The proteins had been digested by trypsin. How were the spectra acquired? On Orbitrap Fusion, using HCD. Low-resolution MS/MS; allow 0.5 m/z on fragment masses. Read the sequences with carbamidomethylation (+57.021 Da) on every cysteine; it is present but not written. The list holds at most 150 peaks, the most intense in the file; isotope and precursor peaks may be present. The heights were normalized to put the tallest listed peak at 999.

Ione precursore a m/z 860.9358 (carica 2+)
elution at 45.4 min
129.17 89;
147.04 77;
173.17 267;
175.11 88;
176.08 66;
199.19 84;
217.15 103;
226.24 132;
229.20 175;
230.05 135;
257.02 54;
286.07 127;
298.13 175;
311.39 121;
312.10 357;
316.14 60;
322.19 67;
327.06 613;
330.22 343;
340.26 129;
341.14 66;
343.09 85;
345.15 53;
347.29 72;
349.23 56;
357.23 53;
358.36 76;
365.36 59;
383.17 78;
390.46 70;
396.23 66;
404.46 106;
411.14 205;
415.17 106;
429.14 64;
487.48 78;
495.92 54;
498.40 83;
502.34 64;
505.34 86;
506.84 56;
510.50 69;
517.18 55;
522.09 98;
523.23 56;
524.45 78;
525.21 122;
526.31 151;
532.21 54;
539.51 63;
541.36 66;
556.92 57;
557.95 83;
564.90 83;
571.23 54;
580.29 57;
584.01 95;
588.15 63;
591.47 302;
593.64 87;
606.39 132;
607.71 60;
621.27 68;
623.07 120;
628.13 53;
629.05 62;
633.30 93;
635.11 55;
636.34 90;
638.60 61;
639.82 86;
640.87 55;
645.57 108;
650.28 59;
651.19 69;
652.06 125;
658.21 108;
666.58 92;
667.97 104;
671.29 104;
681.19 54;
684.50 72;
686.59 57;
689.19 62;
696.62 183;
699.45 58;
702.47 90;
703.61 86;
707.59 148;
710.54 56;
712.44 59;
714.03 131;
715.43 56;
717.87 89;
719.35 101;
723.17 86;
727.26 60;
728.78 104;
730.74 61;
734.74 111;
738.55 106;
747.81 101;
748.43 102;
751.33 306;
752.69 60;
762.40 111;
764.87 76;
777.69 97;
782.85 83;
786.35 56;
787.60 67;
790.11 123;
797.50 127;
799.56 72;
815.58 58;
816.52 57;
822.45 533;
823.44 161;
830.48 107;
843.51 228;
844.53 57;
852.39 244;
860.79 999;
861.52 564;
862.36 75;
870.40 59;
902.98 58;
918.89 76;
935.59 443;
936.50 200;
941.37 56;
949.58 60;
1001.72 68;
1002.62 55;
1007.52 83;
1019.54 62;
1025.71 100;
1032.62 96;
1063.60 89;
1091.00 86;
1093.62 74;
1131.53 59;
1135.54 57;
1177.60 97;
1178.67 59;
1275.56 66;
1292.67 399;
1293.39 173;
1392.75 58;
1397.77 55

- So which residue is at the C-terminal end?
  Lysine [K].

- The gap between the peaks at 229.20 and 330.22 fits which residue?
  The residue matching the gap of 101.02 is threonine (T), residue mass 101.05.

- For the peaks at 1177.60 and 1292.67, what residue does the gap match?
  Gap 115.07: aspartate (D), residue mass 115.03.

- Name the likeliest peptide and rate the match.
  LDTVDNQIDTTTGTVK
Assignment confidence: 0.99

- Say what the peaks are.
  y3 at 347.29 | y5 at 505.34 | y6 at 606.39 | y7 at 707.59 | y8 at 822.45 | y9 at 935.59 | y10 at 1063.60 | y11 at 1177.60 | y12 at 1292.67 | b2 at 229.20 | b3 at 330.22 | b7 at 786.35 | y1-H2O at 129.17 | b5-H2O at 526.31 | precursor-H2O(2+) at 852.39 | y8 13C at 823.44 | y9 13C at 936.50 | y11 13C at 1178.67

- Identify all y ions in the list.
  y3, y5, y6, y7, y8, y9, y10, y11 and y12.

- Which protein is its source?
  RND efflux transporter, MFP subunit (TK0001_3372, A0A1P8QU75), residues 298 to 313; the same sequence is also encoded elsewhere (other genes: 1).